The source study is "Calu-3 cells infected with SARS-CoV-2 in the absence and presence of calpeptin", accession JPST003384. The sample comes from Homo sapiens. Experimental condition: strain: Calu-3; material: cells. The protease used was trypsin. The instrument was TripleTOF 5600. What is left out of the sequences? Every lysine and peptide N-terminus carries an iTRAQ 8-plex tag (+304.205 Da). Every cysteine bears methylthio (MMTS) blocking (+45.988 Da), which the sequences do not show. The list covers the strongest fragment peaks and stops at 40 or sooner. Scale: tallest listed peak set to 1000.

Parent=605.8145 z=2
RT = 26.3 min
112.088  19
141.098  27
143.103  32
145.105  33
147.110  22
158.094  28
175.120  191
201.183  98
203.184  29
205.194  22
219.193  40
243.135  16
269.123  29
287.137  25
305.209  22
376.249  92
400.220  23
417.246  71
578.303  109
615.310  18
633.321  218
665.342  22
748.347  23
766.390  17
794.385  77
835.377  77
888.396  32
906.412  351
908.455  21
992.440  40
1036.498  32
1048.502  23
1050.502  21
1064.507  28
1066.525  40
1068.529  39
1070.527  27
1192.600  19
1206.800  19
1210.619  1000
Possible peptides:
* ASDSELER [0.99]
PTMs: only the fixed ones; Molecular formula: C42[13C]7H83N14[15N]O20; Monoisotopic mass: 1209.6144 Da; Precursor error: +0.0 ppm; Explained intensity: 66%; Bonds covered: 6 of 7; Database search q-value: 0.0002; Source protein: Plectin (PLEC, Q15149); Position in protein: 2038-2045; Species: Homo sapiens; Neutral mass: 1209.614 Da
Peaks accounted for: Imm-R-NH3 = 112.088, y1-NH3 = 158.094, y1 = 175.120, y2-NH3 = 287.137, b1 = 376.249, y3-NH3 = 400.220, y3 = 417.246, b3 = 578.303, y5-H2O = 615.310, y5 = 633.321, b4 = 665.342, y6 = 748.347, a5 = 766.390, b5 = 794.385, y7 = 835.377, b7 = 1036.498, precursor = 1210.619